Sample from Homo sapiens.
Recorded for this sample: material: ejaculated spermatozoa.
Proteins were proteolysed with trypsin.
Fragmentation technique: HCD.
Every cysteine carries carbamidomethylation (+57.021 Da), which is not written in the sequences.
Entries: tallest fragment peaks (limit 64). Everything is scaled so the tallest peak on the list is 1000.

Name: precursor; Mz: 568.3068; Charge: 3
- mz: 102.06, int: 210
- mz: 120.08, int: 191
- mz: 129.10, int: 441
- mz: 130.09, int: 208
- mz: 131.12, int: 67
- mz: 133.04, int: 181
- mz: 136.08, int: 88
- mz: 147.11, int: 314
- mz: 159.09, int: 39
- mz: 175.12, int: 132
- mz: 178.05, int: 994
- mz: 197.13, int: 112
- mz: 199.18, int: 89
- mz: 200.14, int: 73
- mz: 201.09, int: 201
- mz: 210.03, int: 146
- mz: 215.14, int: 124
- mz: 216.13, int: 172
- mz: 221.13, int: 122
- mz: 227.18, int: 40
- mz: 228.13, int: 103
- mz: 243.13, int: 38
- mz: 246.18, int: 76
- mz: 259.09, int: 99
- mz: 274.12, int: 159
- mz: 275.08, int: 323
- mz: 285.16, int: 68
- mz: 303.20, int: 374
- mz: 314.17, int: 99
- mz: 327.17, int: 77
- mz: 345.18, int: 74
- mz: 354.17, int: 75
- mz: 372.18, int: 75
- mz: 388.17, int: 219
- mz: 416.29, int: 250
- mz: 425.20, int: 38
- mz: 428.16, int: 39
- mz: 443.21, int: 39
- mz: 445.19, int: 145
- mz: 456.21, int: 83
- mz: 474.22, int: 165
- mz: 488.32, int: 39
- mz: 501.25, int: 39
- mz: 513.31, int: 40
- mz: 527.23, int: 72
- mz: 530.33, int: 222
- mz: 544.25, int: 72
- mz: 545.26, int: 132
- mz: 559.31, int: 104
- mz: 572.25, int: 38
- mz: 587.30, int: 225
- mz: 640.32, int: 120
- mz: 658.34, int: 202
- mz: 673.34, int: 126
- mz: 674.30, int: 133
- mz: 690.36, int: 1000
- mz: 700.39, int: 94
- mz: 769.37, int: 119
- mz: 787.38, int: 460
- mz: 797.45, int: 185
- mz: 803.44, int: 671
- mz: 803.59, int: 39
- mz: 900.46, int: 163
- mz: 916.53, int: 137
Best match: SKEEIAEILCNIGVK - confident, 99%
Modifications: only the fixed ones
Chemical formula: C73H127N19O25S
Bonds covered: 13 of 14
From protein: EF-hand domain-containing family member B (EFHB, Q8N7U6)
Protein's organism: Homo sapiens
Order not shown by the fragments: S1-K2
Ion assignments:
y1	147.11
y2	246.18
y3	303.20
y4	416.29
y5	530.33
y6	690.36
y7	803.44
y8	916.53
b2	216.13
b3	345.18
b4	474.22
b5	587.30
b6	658.34
b7	787.38
b8	900.46
y1-H2O	129.10
y1-NH3	130.09
y6-NH3	673.34
b3-H2O	327.17
b4-H2O	456.21
b7-H2O	769.37
a5	559.31
internal IL-CO	199.18
internal NI-CO	200.14
internal AE	201.09
internal EI-CO	215.14
internal IL	227.18
internal NI	228.13
internal EI	243.13
internal EE	259.09
internal LC	274.12
internal CN	275.08
internal NIG	285.16
internal EIA	314.17
internal EEI	372.18
internal LCN	388.17
internal EEIA	443.21
internal CNIG	445.19
internal ILCN	501.25
imm E	102.06
imm C(cam)	133.04